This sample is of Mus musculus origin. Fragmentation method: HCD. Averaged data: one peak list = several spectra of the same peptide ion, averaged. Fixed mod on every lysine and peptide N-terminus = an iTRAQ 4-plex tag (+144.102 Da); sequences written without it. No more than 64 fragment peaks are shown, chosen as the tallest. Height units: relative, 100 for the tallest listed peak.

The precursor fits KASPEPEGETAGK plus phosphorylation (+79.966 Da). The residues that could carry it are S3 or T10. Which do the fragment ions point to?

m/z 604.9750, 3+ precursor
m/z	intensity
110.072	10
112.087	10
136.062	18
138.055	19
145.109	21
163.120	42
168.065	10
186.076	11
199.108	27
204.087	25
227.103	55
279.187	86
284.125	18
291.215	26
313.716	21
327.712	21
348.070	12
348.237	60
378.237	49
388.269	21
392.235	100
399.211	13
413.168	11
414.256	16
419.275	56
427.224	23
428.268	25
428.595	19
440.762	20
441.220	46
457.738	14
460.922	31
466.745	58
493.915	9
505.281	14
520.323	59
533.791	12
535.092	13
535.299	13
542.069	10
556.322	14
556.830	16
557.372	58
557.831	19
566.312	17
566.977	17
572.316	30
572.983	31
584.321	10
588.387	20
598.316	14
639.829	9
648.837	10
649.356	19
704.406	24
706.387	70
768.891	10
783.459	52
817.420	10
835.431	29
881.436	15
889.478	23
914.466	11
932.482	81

The location is S3: KAS(ph)PEPEGETAGK. What is seen for y_4 at 520.323, y_6 at 706.387 and y_8 at 932.482 fits S3 and does not fit T10.

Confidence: 99%
Matched peaks: b_5-H3PO4²⁺ = 392.24; b_3-H3PO4²⁺ = 279.19; y_8 = 932.48; y_6 = 706.39; y_2 = 348.24; y_4 = 520.32; b_3-H3PO4 = 557.37; y_8²⁺ = 466.75; y_3 = 419.28; int. PE = 227.10; b_5-H3PO4 = 783.46; b_5²⁺ = 441.22; precursor-H3PO4³⁺ = 572.32; y_7 = 835.43; int. PE-CO = 199.11; y_1 = 291.22; b_4-H3PO4²⁺ = 327.71; whole tag = 145.11; b_6-H3PO4²⁺ = 440.76; int. PEG = 284.13; b_5 = 881.44; b_7-H3PO4²⁺ = 505.28; y_8-H2O²⁺ = 457.74; b_9-H3PO4²⁺ = 598.32; b_8-H3PO4²⁺ = 533.79; int. EPEG = 413.17; y_8-H2O = 914.47; b_10-H3PO4²⁺ = 648.84; y_7-H2O = 817.42